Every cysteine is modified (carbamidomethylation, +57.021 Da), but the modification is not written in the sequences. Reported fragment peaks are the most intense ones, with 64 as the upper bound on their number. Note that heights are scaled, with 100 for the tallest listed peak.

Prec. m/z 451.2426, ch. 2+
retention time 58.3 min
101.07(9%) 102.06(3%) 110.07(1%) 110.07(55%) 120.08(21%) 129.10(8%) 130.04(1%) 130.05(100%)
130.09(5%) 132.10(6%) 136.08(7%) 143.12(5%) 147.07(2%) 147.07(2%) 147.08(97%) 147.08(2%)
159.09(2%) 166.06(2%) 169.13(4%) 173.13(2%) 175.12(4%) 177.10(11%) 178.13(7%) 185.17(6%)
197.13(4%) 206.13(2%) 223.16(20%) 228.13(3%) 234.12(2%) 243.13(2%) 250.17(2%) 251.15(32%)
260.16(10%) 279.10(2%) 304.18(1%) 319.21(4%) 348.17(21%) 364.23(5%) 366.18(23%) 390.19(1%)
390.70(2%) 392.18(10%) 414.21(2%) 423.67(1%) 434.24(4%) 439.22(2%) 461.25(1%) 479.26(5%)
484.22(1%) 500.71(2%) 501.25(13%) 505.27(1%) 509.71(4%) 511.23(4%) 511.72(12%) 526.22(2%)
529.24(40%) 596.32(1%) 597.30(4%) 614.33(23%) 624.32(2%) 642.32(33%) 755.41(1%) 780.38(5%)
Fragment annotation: imm(Q) 101.07, imm(H) 110.07, y1-NH3 130.05, imm(Y) 136.08, y1 147.08, a2 223.16, y2-NH3 243.13, b2 251.15, y2 260.16, internal DY 279.10, b3-H2O 348.17, b3 366.18, internal LDY 392.18, a4 501.25, internal LDYL 505.27, b4-H2O 511.23, b4 529.24, a5 614.33, b5-H2O 624.32, b5 642.32, b6 755.41
Top hit: HLDYLIQ
Reliability: 95%
Modifications: none
Backbone bonds with an ion: 5 of 6
Cleavage: one end was not made by the enzyme

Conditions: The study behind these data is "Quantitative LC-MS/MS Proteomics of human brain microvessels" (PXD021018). Sampled organism(s): Homo sapiens. Recorded for this sample: material: brain microvessels; extract: tryptic peptides (FASP). Enzymatic digestion was performed using trypsin. These are HCD spectra acquired on Q Exactive HF.